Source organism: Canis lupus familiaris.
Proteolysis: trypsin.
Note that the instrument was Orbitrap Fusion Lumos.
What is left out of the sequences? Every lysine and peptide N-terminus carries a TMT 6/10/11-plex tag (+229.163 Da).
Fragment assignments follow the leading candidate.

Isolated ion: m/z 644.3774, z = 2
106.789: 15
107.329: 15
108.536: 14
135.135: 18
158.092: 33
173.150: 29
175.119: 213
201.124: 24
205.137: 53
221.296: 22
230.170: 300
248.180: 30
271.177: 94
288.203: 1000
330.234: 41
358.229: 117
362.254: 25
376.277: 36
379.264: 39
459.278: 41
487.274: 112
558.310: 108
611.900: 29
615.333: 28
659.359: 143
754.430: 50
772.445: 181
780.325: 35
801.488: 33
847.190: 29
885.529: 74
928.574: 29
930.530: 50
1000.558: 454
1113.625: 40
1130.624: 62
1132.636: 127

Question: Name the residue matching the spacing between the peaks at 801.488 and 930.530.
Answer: Between the peaks lies a gap of 129.042, matching glutamate (E), for which the residue mass is 129.043.

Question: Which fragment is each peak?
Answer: 158.09 [y1-NH3] | 175.12 [y1] | 230.17 [cleaved tag] | 271.18 [y2-NH3] | 288.20 [y2] | 330.23 [a1] | 358.23 [b1] | 459.28 [a2] | 487.27 [b2] | 558.31 [b3] | 659.36 [b4] | 754.43 [b5-H2O] | 772.45 [b5] | 801.49 [y7] | 885.53 [b6] | 930.53 [y8] | 1000.56 [b7]

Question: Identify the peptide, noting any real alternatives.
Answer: QEATLLDLR - 99%

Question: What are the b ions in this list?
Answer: b1, b2, b3, b4, b5, b6 and b7.

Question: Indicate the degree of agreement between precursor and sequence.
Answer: From the calculated m/z, 644.3771, an error of +0.4 ppm follows.

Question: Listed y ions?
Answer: y1, y2, y7 and y8.